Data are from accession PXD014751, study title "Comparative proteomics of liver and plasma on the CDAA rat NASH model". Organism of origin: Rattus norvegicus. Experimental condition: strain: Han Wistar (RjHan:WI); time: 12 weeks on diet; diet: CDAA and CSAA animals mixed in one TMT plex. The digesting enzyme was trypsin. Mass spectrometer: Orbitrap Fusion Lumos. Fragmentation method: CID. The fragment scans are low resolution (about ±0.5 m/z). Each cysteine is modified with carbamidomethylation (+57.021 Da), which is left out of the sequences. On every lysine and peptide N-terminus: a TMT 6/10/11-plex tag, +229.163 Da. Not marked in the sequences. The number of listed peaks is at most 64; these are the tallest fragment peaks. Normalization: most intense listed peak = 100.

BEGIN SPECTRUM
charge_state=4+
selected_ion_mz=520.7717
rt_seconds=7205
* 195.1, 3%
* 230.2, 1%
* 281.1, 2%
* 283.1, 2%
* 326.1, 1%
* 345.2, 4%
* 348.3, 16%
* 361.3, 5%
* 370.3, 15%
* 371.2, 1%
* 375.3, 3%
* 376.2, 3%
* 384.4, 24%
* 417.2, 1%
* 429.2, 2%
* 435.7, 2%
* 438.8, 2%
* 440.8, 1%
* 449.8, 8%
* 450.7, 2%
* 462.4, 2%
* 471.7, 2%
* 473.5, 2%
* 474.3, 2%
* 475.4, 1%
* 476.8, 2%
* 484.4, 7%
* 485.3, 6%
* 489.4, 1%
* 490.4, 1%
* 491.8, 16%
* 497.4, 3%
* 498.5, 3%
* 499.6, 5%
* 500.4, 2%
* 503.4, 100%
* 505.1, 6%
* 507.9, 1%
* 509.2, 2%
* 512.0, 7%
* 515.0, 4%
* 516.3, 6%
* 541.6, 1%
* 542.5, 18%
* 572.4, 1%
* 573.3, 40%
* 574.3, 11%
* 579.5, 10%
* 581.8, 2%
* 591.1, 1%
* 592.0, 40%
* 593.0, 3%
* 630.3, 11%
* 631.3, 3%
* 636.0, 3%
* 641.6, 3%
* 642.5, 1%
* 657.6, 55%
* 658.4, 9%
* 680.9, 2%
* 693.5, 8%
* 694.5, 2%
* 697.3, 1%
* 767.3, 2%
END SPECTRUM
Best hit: DIDGHMVCLDKYR, probability 0.99
Mods: only the fixed ones; Theoretical neutral mass: 2079.0647 Da; Bonds covered: 7 of 12; From protein: Phospholipid hydroperoxide glutathione peroxidase (Gpx4, P36970); Location: 48-60; Precursor neutral mass: 2079.058 Da; Residues the ladder does not order: I2-D3, C8-D10, K11-R13
Explained peaks: b1 at 345.2 | y3++ at 348.3 | b5++ at 384.4 | b6++ at 449.8 | y10+++ at 503.4 | y6++ at 542.5 | b3 at 573.3 | b3 iso1 at 574.3 | b8++ or y12+++ at 579.5 | y7++ at 592.0 | b4 at 630.3 | b4 iso1 at 631.3 | y8++ at 657.6 | b10++ at 693.5 | b5 at 767.3